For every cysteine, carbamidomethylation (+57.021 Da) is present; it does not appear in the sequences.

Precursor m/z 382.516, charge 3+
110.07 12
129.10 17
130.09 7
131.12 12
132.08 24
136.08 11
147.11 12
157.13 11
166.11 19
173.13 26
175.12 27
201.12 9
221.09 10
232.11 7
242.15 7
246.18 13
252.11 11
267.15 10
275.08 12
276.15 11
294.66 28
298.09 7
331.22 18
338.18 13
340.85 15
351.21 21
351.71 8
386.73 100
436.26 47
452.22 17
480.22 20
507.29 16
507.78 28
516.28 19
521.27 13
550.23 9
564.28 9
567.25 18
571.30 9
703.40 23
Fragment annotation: 110.07 [immonium H], 136.08 [immonium Y], 175.12 [y1], 252.11 [b3], 338.18 [y2], 480.22 [b5], 550.23 [y4-NH3], 567.25 [y4]
Sequence: GGHVEVDNYR (almost certain)
Modified residues: none | Organism: Mus musculus | Neutral mass: 1144.526 Da

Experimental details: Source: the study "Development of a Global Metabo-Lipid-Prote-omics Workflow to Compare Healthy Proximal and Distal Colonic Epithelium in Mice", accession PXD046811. The sample was sourced from Mus musculus. The sample: genotype: wild type; health: healthy. Digest: trypsin. Acquired on Q Exactive HF-X with HCD.